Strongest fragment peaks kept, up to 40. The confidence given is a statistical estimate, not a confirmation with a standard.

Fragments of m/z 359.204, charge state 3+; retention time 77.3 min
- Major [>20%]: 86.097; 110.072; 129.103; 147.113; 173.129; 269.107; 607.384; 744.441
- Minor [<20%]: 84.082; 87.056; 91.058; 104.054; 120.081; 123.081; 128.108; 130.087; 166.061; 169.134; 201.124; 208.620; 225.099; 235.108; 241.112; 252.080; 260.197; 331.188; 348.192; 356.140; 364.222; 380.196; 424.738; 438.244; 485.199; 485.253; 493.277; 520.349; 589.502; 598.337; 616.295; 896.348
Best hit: SLMHSFILK
Posterior probability: 99%
Elemental formula: C50H82N12O12S | Monoisotopic mass: 1074.5896 Da | Matched intensity: 86% | Backbone bonds with an ion: 6 of 8 | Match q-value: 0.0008 | Taxon: Homo sapiens
Fragment assignments:
y1 147.11
y2 260.20
y4 520.35
y5 607.38
y6 744.44
y7++ 438.24
b2 201.12
y1-H2O 129.10
y1-NH3 130.09
a2 173.13
internal-HS 225.10
internal-SF 235.11
internal-MH-CO 241.11
internal-MH 269.11
internal-SFI 348.19
internal-MHS 356.14
internal-HSFI 485.25
immonium K-NH3 84.08
immonium L/I 86.10
immonium M 104.05
immonium H 110.07
immonium F 120.08

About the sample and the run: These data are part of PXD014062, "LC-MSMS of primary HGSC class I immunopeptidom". Organism of origin: Homo sapiens. Conditions of this sample: material: ovarian tumor tissue; clinical group: high-grade serous ovarian carcinoma; extract: MHC class I immunoprecipitated peptides (W6/32). No protease was used to prepare these peptides. Recorded on Q Exactive HF.